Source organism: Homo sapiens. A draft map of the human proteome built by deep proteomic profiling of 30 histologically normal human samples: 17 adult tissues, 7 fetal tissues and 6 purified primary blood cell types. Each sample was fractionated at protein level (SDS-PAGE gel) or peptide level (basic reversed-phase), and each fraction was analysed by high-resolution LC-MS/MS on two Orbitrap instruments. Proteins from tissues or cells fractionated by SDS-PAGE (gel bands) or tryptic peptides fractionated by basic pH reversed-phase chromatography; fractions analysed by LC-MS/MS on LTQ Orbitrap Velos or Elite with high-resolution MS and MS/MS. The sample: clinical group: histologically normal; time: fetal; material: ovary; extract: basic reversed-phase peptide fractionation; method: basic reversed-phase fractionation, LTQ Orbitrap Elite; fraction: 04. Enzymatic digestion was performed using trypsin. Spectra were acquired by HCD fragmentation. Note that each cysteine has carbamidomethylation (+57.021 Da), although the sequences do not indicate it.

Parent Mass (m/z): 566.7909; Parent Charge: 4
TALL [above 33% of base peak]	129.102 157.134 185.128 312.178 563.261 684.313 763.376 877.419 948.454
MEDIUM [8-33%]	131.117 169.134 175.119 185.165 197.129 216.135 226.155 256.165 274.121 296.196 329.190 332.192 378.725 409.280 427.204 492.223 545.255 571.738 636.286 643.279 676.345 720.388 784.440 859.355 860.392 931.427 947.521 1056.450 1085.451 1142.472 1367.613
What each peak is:
mz,ion
175.119,y1
274.121,b2
296.196,PVV internal
312.178,y2
409.280,PVVL internal
427.204,y3
571.738,y10++
643.279,y5
684.313,y12++
784.440,b7
859.355,y7
1085.451,y9
1142.472,y10
1367.613,y12
Possible peptides:
1. ICSKPVVLPKGPESESEDHR (0.99)
Modifications: only the fixed ones; Formula: C96H158N28O33S; Monoisotopic mass: 2263.1267 Da; Mass error: +3.4 ppm; Backbone bonds with an ion: 10 of 19; Measured neutral mass: 2263.134 Da; Residues whose order the peaks leave open: I1-C2, S3-V7, P9-K10, P12-E13, S14-E15, S16-E17